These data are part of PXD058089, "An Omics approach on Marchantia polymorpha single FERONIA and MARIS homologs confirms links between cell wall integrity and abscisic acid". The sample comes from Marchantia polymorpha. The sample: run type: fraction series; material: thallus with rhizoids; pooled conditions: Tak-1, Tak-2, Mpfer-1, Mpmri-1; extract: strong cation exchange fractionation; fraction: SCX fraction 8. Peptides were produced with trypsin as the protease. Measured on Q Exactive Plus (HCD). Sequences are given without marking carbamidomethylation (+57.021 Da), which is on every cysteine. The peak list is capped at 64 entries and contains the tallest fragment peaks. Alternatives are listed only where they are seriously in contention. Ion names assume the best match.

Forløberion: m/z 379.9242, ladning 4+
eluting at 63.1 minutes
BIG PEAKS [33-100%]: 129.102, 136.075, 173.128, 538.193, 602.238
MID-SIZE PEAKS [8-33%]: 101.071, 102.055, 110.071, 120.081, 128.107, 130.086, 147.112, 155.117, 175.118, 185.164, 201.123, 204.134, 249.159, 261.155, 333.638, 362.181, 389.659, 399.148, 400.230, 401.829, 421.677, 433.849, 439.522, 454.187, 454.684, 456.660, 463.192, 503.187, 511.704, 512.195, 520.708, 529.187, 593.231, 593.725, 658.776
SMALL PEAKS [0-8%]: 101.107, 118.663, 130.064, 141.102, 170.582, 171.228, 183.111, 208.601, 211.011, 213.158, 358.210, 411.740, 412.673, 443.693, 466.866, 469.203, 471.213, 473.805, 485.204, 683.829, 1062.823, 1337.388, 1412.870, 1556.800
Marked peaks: 147.112: y1 +K, 204.134: y2 +G, 261.155: y3 +G, 389.659: y7++, 463.192: y8++ +F, 520.708: y9++ +D, 602.238: y10++ +Y, 401.829: y10+++, 658.776: y11++ +L, 439.522: y11+++, 201.123: b2 +TV, 129.102: y1-H2O, 130.086: y1-NH3, 454.187: y8-H2O++, 454.684: y8-NH3++, 511.704: y9-H2O++, 512.195: y9-NH3++, 593.231: y10-H2O++, 593.725: y10-NH3++, 183.111: b2-H2O, 173.128: a2, 185.164: internal VL-CO, 213.158: internal VL, 101.107: Imm-K, 110.071: Imm-H, 120.081: Imm-F, 136.075: Imm-Y
First choice: TVLYDFHVENGGK plus a calcium ion in place of two protons (+37.947 Da), site not determined
Confidence in the match: fairly confident, 90%
From protein: Aminomethyltransferase, mitochondrial (AXG93_1474s1190, A0A176WBQ4)
Protein positions: 466-478
Taxon: Marchantia polymorpha
Precursor neutral mass: 1515.668 Da